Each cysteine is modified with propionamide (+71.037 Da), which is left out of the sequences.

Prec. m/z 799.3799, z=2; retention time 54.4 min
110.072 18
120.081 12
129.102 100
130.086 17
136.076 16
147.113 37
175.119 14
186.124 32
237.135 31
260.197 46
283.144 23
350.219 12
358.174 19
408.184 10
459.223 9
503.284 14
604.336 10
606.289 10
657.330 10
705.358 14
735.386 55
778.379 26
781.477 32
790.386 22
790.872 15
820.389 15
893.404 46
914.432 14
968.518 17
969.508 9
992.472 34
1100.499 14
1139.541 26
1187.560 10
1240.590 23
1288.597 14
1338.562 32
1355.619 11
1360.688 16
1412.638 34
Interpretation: GKGDTFVDCTGADIK, almost certain, 99%
Modifications: only the fixed ones | Molecular formula: C67H108N18O25S | Calculated mass: 1596.7454 Da | Matched intensity: 63% | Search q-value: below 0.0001 | Protein's organism: Homo sapiens
Peaks accounted for:
ion	m/z
y1	147.113
y2	260.197
y5	503.284
y6	604.336
y7	778.379
y8	893.404
y9	992.472
y10	1139.541
y11	1240.590
y12	1355.619
y13	1412.638
b2	186.124
b4	358.174
b5	459.223
b6	606.289
b7	705.358
b8	820.389
b13	1338.562
y1-H2O	129.102
y1-NH3	130.086
parent-NH3++	790.872
Imm-F	120.081

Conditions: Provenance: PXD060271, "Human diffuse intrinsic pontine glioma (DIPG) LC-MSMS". Organism of origin: Homo sapiens. The peptides result from digestion with trypsin. Fragmentation by HCD; spectra measured on Q Exactive HF.